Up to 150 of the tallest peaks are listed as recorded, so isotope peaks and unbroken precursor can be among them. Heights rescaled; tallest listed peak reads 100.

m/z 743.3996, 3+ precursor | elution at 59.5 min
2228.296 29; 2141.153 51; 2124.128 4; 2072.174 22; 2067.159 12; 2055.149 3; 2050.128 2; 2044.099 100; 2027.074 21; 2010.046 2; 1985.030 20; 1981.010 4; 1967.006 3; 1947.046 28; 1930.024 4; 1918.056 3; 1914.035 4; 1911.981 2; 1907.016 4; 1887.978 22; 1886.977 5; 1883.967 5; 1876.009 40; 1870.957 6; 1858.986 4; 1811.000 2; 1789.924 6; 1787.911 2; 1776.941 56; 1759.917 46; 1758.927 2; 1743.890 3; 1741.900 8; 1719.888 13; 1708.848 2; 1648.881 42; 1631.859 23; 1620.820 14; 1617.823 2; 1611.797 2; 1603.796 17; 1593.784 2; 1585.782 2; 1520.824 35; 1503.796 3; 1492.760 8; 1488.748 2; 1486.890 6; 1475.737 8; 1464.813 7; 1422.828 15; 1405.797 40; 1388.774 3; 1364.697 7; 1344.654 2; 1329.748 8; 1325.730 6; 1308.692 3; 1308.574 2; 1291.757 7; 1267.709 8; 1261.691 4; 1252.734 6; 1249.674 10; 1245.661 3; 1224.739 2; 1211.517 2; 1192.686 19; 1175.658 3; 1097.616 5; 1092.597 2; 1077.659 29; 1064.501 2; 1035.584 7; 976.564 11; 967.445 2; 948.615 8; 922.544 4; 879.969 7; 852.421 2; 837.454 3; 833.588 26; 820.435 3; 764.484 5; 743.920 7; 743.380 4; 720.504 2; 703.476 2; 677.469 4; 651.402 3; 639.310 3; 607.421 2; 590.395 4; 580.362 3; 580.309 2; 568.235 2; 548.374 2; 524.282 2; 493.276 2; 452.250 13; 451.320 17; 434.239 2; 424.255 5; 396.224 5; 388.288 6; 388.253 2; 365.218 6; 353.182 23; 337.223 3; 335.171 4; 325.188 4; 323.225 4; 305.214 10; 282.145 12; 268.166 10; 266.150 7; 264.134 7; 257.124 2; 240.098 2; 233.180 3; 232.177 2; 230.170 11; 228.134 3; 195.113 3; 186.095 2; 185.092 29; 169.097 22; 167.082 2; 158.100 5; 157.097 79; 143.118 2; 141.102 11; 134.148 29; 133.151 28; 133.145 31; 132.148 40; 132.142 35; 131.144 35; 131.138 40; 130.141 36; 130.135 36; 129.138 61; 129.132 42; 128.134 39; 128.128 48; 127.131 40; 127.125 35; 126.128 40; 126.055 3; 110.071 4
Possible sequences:
- SPPAVQQDNVDEDLIRK[TMTpro]: very strong, 99%
Mods: a TMTpro tag on K17 | Monoisotopic mass: 2227.1769 Da | Error: +0.0 ppm | Bonds covered: 16 of 16 | Taxon: Rattus norvegicus | Measured neutral mass: 2227.177 Da | Order not fixed by the main ion series: none
Peak assignments:
mz,ion
126.128,reporter ion
127.125,reporter ion
127.131,reporter ion
128.128,reporter ion
128.134,reporter ion
129.132,reporter ion
129.138,reporter ion
130.135,reporter ion
130.141,reporter ion
131.138,reporter ion
131.144,reporter ion
132.142,reporter ion
132.148,reporter ion
133.145,reporter ion
133.151,reporter ion
134.148,reporter ion
141.102,internal PA-CO
157.097,a2
158.100,a2 isotope
167.082,b2-H2O
169.097,internal PA
185.092,b2
186.095,b2 isotope
195.113,internal PP
228.134,internal VQ
257.124,internal QQ
264.134,b3-H2O
266.150,internal PPA
268.166,internal PAV
282.145,b3
305.214,tag ion
325.188,a4
335.171,b4-H2O
353.182,b4
365.218,internal PPAV
396.224,internal PAVQ
424.255,a5
434.239,b5-H2O
451.320,y1
452.250,b5
493.276,internal PPAVQ
524.282,internal PAVQQ
580.309,b6
590.395,y2-NH3
607.421,y2
639.310,internal PAVQQD
703.476,y3-NH3
720.504,y3
833.588,y4
879.969,y12-H2O 2+
948.615,y5
1077.659,y6
1175.658,y7-NH3
1192.686,y7
1291.757,y8
1388.774,y9-NH3
1405.797,y9
1503.796,y10-NH3
1520.824,y10
1631.859,y11-NH3
1648.881,y11
1758.927,y12-H2O
1759.917,y12-NH3
1776.941,y12
1858.986,y13-NH3
1876.009,y13
1930.024,y14-NH3
1947.046,y14
2027.074,y15-NH3
2044.099,y15
2124.128,y16-NH3
2141.153,y16

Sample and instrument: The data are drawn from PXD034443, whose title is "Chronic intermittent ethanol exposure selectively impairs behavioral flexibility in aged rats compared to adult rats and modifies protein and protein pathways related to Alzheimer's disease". organism=Rattus norvegicus. Conditions of this sample: material: hippocampus; time: young adult (8 weeks old at start); tmt mix: ethanol gavage and water gavage rats; fraction: 8. Cleaved with trypsin. The peptides were measured on Q Exactive HF.